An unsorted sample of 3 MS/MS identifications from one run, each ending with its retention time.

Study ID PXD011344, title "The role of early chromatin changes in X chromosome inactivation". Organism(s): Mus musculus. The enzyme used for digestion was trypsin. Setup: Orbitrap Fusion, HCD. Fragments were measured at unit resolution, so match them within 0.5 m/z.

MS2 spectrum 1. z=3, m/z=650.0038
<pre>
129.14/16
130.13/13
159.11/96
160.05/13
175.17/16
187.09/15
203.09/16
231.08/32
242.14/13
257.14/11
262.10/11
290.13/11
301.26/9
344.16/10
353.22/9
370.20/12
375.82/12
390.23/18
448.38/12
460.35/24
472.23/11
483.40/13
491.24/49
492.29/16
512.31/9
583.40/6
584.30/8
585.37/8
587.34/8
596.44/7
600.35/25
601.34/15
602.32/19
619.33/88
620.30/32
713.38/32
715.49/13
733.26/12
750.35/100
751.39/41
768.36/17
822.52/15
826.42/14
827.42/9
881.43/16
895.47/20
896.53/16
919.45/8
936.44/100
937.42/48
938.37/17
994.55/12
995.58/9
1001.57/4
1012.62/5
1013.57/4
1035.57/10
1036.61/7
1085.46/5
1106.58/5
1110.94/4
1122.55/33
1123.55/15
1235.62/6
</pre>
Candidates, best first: {"TELQQLLSVWMQTQSR": "99%"}
What each peak is: 159.11 -> immonium W, 175.17 -> y1, 203.09 -> a2, 231.08 -> b2, 262.10 -> y2, 344.16 -> b3, 375.82 -> y6 2+, 390.23 -> y3, 448.38 -> b8-H2O 2+, 472.23 -> b4, 491.24 -> y4, 492.29 -> y4 13C, 583.40 -> b5-NH3, 600.35 -> b5, 602.32 -> y5-NH3, 619.33 -> y5, 620.30 -> y5 13C, 713.38 -> b6, 750.35 -> y6, 751.39 -> y6 13C, 826.42 -> b7, 827.42 -> b7 13C, 895.47 -> b8-H2O, 919.45 -> y7-NH3, 936.44 -> y7, 937.42 -> y7 13C, 994.55 -> b9-H2O, 995.58 -> b9-H2O 13C, 1012.62 -> b9, 1035.57 -> y8, 1036.61 -> y8 13C, 1122.55 -> y9, 1123.55 -> y9 13C, 1235.62 -> y10
Recorded at 108.5 min

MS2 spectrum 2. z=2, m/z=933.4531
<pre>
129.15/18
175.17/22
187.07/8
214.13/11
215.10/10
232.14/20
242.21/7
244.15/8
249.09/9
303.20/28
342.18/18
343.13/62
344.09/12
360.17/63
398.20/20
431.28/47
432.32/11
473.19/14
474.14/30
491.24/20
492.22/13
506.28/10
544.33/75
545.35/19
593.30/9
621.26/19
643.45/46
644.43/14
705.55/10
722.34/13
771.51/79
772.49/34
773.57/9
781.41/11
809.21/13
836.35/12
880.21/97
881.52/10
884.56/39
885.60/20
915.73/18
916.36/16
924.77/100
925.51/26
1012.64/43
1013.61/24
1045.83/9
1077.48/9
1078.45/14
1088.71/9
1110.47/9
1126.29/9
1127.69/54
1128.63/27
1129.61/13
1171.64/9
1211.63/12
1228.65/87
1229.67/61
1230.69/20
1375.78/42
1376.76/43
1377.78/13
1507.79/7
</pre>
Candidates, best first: {"QCQMFTDQIQVLQQR": "99%"}
What each peak is: 175.17 -> y1, 214.13 -> b2-H2O, 232.14 -> b2, 303.20 -> y2, 342.18 -> b3-H2O, 343.13 -> b3-NH3, 360.17 -> b3, 431.28 -> y3, 432.32 -> y3 13C, 473.19 -> b4-H2O, 474.14 -> b4-NH3, 491.24 -> b4, 544.33 -> y4, 545.35 -> y4 13C, 621.26 -> b5-NH3, 643.45 -> y5, 644.43 -> y5 13C, 722.34 -> b6-NH3, 771.51 -> y6, 772.49 -> y6 13C, 836.35 -> b7-H2O, 884.56 -> y7, 885.60 -> y7 13C, 924.77 -> precursor-H2O 2+, 1012.64 -> y8, 1013.61 -> y8 13C, 1077.48 -> b9-H2O, 1078.45 -> b9-NH3, 1127.69 -> y9, 1128.63 -> y9 13C, 1211.63 -> y10-NH3, 1228.65 -> y10, 1229.67 -> y10 13C, 1375.78 -> y11, 1376.76 -> y11 13C
Recorded at 66.5 min

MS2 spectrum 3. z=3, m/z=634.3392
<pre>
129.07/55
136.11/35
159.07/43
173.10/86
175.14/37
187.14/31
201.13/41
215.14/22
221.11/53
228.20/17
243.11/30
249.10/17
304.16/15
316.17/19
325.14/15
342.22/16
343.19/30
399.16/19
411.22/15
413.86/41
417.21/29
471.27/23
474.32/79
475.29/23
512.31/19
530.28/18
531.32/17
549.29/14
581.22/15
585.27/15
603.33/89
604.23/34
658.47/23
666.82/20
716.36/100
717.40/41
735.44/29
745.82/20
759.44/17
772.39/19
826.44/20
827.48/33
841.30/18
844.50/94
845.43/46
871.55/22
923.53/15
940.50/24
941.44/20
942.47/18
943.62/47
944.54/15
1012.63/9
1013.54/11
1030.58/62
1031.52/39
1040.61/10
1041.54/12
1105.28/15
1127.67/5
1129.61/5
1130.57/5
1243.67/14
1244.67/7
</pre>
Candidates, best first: {"SLDTLQNVSVQLEGLER": "99%"}
What each peak is: 173.10 -> a2, 175.14 -> y1, 201.13 -> b2, 304.16 -> y2, 316.17 -> b3, 399.16 -> b4-H2O or y3-H2O, 417.21 -> b4 or y3, 474.32 -> y4, 475.29 -> y4 13C, 512.31 -> b5-H2O, 530.28 -> b5, 603.33 -> y5, 604.23 -> y5 13C, 658.47 -> b6, 716.36 -> y6, 717.40 -> y6 13C, 772.39 -> b7, 826.44 -> y7-H2O, 827.48 -> y7-NH3, 844.50 -> y7, 845.43 -> y7 13C, 871.55 -> b8, 940.50 -> b9-H2O, 943.62 -> y8, 944.54 -> y8 13C, 1013.54 -> y9-NH3, 1030.58 -> y9, 1031.52 -> y9 13C, 1129.61 -> y10, 1243.67 -> y11, 1244.67 -> y11 13C
Recorded at 81.2 min